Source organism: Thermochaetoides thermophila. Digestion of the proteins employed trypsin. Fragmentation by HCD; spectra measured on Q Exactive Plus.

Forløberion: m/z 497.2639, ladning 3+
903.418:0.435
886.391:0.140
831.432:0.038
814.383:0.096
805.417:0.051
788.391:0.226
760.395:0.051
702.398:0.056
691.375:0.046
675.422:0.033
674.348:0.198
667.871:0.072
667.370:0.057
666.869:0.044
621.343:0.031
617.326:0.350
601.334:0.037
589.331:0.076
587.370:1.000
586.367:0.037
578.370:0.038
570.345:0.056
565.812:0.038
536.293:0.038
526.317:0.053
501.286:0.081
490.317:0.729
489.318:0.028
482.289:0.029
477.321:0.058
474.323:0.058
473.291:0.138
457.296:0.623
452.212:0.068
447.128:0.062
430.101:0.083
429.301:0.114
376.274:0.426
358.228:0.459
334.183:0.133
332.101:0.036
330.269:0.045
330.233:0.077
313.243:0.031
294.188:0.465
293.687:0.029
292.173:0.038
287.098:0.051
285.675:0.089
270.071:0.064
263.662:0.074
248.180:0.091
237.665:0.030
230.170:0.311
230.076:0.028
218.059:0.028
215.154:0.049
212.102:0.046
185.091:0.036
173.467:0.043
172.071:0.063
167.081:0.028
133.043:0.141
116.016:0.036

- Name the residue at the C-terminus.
  The residue is lysine (K).

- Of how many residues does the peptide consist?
  A total of 9 residues.

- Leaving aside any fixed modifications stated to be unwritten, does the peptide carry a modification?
  Yes, this peptide carries a TMT 6/10/11-plex tag on the N-terminus, carbamidomethylation on C3 and a TMT 6/10/11-plex tag on K9.

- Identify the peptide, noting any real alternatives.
  [+229.1629]-QVC[+57.0215]GNDPNK[+229.1629] (prob. 0.99)

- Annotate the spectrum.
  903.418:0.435 b6
886.391:0.140 b6-NH3
831.432:0.038 unknown
814.383:0.096 unknown
805.417:0.051 unknown
788.391:0.226 b5
760.395:0.051 a5
702.398:0.056 y4
691.375:0.046 unknown
675.422:0.033 unknown
674.348:0.198 b4
667.871:0.072 unknown
667.370:0.057 unknown
666.869:0.044 unknown
621.343:0.031 unknown
617.326:0.350 b3
601.334:0.037 unknown
589.331:0.076 a3
587.370:1.000 y3
586.367:0.037 unknown
578.370:0.038 unknown
570.345:0.056 y3-NH3
565.812:0.038 unknown
536.293:0.038 unknown
526.317:0.053 unknown
501.286:0.081 unknown
490.317:0.729 y2
489.318:0.028 unknown
482.289:0.029 unknown
477.321:0.058 unknown
474.323:0.058 unknown
473.291:0.138 y2-NH3
457.296:0.623 b2
452.212:0.068 unknown
447.128:0.062 int C[+57.0215]GND
430.101:0.083 unknown
429.301:0.114 a2
376.274:0.426 y1
358.228:0.459 b1
334.183:0.133 unknown
332.101:0.036 int C[+57.0215]GN
330.269:0.045 unknown
330.233:0.077 a1
313.243:0.031 unknown
294.188:0.465 y3++
293.687:0.029 unknown
292.173:0.038 unknown
287.098:0.051 int GND
285.675:0.089 y3-NH3++
270.071:0.064 unknown
263.662:0.074 unknown
248.180:0.091 unknown
237.665:0.030 unknown
230.170:0.311 tag ion
230.076:0.028 int ND
218.059:0.028 int C[+57.0215]G
215.154:0.049 unknown
212.102:0.046 int PN
185.091:0.036 unknown
173.467:0.043 unknown
172.071:0.063 int GN
167.081:0.028 unknown
133.043:0.141 imm(C(cam))
116.016:0.036 unknown

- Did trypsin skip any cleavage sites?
  The peptide contains none.

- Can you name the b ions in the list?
  b1, b2, b3, b4, b5 and b6.

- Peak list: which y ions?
  y1, y2, y3 and y4.

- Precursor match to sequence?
  m/z calculated: 497.2660. Resulting error: -4.1 ppm.